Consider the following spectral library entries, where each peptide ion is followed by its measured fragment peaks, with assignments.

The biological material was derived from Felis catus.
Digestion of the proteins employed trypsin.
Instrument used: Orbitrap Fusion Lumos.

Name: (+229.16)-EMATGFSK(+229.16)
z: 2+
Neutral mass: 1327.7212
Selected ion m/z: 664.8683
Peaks
102.4150;55
104.3072;68
108.5633;65
110.0706;345
111.5225;72
116.0105;59
118.5526;72
118.6147;64
120.0802;159 [immonium F]
121.8670;63
136.0749;126
138.0067;99
138.0362;79
139.0447;75
143.9559;82
144.1130;74
148.1911;96
148.1997;121
148.2079;91
148.2165;193
148.2245;357
148.2427;668
148.2515;368
148.2603;272
148.2679;100
148.2770;86
148.3257;112
178.2385;157
188.1577;112
225.3150;87
230.1688;1000 [cleaved tag]
248.1797;264
313.2410;126
331.2157;124 [a1]
359.2106;216 [b1]
376.2736;597 [y1]
423.3340;109
433.2959;209
463.3042;180 [y2]
472.7289;130
475.3400;206
480.2602;111
489.3568;118
490.2523;114 [b2]
517.7506;119
529.3514;130
538.6063;108
561.2921;123 [b3]
632.8576;458
633.3491;131
660.3708;131
667.3954;131 [y4]
680.0235;108
689.3818;135
701.5535;108
711.3908;108
711.8901;114
716.2793;124
754.3835;125
768.4426;254 [y5]
785.4689;129
839.4805;218 [y6]
970.5148;268 [y7]
1099.5559;216
1170.5857;389
1171.5981;407
1172.5917;580
1174.5977;227
Estimated confidence: confident, 99%

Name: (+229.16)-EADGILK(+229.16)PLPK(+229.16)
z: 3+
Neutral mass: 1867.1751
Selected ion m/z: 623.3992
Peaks
101.0706;27
102.0546;28 [immonium E]
110.0708;86
120.0802;45
135.4473;19
136.0752;204
136.4067;20
144.8846;20
147.1124;24
152.8333;23
158.0915;23
175.1183;118
178.2368;107
181.5152;25
189.4789;22
192.0210;24
199.5948;21
203.8629;22
211.1431;25
230.1695;445 [cleaved tag]
237.1667;29 [y2^2+]
243.1077;31
248.1802;42
257.4321;29
269.4355;24
277.5422;25
317.2038;34
322.1840;40
327.1844;24
343.2083;149
343.2530;34
347.7245;89
358.2651;31 [y1-H2O]
359.2120;83 [b1]
376.2752;201 [y1]
430.2487;49 [b2]
433.2964;98
433.7495;347
443.2338;92
472.3260;35
473.3274;1000 [y2]
476.2955;52
487.3092;30
490.2910;81
516.3329;30
520.8637;93 [y5^2+]
544.2906;144
545.2764;259 [b3]
557.3852;92
562.3384;83
577.4051;58 [y6^2+]
579.3676;151
586.4107;48 [y3]
588.3512;71
591.3099;493
592.8656;50
593.3648;559 [b7^2+]
593.4124;38
595.3530;44
602.2984;65 [b4]
616.3620;28
617.3954;59 [precursor-H2O^3+]
643.3594;89
662.4579;234 [y8^2+]
683.4639;414 [y4]
683.9318;32
687.3840;39 [a5]
689.4017;74
693.3825;36
698.4333;137 [b9^2+]
715.3811;112 [b5]
725.4005;114
755.4866;57 [y10^2+]
755.9622;28
757.4043;90
802.4867;38
820.0136;88
828.4680;84 [b6]
845.4930;55
846.5179;33
847.0231;73
848.5221;51
855.5292;322
856.0292;381
856.4483;45
857.4467;51
882.5836;29
885.4611;156
888.4623;49
902.3932;71
903.3958;162
985.4892;36
986.4885;90
1027.6073;40
1028.5870;33
1029.5974;61
1040.7245;40 [y5]
1048.5192;31
1049.5305;40
1239.7402;32
Estimated confidence: confident, 99%

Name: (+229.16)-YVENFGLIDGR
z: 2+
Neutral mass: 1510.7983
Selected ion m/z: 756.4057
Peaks
104.3844;42
110.0706;178
110.0741;33
115.0857;41
115.6594;39
120.0800;229 [immonium F]
120.8195;38
136.0750;146 [immonium Y]
139.0150;43
151.8332;41
156.0757;149
157.9665;47
158.0915;85 [y1-NH3]
165.1014;49
175.1181;169 [y1]
176.8451;68
213.0866;58
215.1127;88 [y2-NH3]
229.1174;64 [int. VE]
230.1690;578 [cleaved tag]
232.1392;1000 [y2]
233.9576;60
243.1326;78
248.1794;167
303.1435;85
328.4153;59
336.6566;56
365.2361;154 [a1]
376.2741;147
393.2317;256 [b1]
425.1985;62
490.3191;70
492.2977;94 [b2]
541.7547;68
569.2496;61
621.3408;201 [b3]
630.3530;86 [y6]
692.4154;69
721.8445;62
724.4170;279
735.3829;263 [b4]
747.4000;88 [precursor-H2O^2+]
777.3506;136
786.4241;199
882.4510;92 [b5]
891.4614;128 [y8]
933.4957;106
939.4719;290 [b6]
942.5262;68
1020.4995;137 [y9]
1024.5596;76 [a7]
1052.5533;275 [b7]
1096.5522;93
1119.5745;275 [y10]
1280.6616;286 [b9]
1282.6296;108
1336.6483;68
1353.6664;244
1354.6691;392
1357.6793;233
Estimated confidence: confident, 99%